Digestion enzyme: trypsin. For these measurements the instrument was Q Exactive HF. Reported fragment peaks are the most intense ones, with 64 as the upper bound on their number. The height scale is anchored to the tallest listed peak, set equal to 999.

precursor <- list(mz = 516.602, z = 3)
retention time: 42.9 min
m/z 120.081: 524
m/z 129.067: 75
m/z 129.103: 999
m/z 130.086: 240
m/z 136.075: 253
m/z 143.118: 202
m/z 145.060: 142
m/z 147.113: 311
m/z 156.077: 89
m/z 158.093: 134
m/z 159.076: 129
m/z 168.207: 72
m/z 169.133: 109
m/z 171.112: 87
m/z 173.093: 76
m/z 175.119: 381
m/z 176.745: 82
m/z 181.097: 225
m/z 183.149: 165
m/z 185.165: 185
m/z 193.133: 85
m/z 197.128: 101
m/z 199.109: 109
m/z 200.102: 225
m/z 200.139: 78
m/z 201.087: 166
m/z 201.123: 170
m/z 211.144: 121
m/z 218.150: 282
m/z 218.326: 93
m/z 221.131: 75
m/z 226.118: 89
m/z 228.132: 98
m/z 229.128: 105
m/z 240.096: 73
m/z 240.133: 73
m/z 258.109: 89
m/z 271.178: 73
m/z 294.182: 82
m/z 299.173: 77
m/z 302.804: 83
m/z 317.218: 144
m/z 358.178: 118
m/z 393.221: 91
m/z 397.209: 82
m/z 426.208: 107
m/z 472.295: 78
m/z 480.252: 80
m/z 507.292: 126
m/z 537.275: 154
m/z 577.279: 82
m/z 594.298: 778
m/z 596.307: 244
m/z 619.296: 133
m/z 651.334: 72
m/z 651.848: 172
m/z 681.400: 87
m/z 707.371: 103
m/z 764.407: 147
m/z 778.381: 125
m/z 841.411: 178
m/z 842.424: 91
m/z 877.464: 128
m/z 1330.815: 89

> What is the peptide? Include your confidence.
SGTPGRDIGIGGSFAR
Certainty: firm
Close rivals: -

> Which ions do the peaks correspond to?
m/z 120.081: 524 immonium F
m/z 129.067: 75 n/a
m/z 129.103: 999 n/a
m/z 130.086: 240 n/a
m/z 136.075: 253 n/a
m/z 143.118: 202 n/a
m/z 145.060: 142 b2
m/z 147.113: 311 n/a
m/z 156.077: 89 n/a
m/z 158.093: 134 y1-NH3
m/z 159.076: 129 n/a
m/z 168.207: 72 n/a
m/z 169.133: 109 n/a
m/z 171.112: 87 n/a
m/z 173.093: 76 n/a
m/z 175.119: 381 y1
m/z 176.745: 82 n/a
m/z 181.097: 225 n/a
m/z 183.149: 165 n/a
m/z 185.165: 185 n/a
m/z 193.133: 85 n/a
m/z 197.128: 101 n/a
m/z 199.109: 109 n/a
m/z 200.102: 225 n/a
m/z 200.139: 78 n/a
m/z 201.087: 166 n/a
m/z 201.123: 170 n/a
m/z 211.144: 121 n/a
m/z 218.150: 282 n/a
m/z 218.326: 93 n/a
m/z 221.131: 75 n/a
m/z 226.118: 89 n/a
m/z 228.132: 98 int(GIG)
m/z 229.128: 105 y2-NH3
m/z 240.096: 73 n/a
m/z 240.133: 73 n/a
m/z 258.109: 89 n/a
m/z 271.178: 73 n/a
m/z 294.182: 82 n/a
m/z 299.173: 77 n/a
m/z 302.804: 83 n/a
m/z 317.218: 144 n/a
m/z 358.178: 118 n/a
m/z 393.221: 91 y3
m/z 397.209: 82 n/a
m/z 426.208: 107 int(PGRD)
m/z 472.295: 78 n/a
m/z 480.252: 80 y4
m/z 507.292: 126 n/a
m/z 537.275: 154 y5
m/z 577.279: 82 y6-NH3
m/z 594.298: 778 y6
m/z 596.307: 244 n/a
m/z 619.296: 133 n/a
m/z 651.334: 72 n/a
m/z 651.848: 172 y13(2+)
m/z 681.400: 87 n/a
m/z 707.371: 103 y7
m/z 764.407: 147 y8
m/z 778.381: 125 n/a
m/z 841.411: 178 b9
m/z 842.424: 91 n/a
m/z 877.464: 128 n/a
m/z 1330.815: 89 n/a

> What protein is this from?
Twinfilin (IFM46972_03732, A0A8H3P591, Aspergillus udagawae), residues 174 to 189; number of other genes with the same peptide: 7.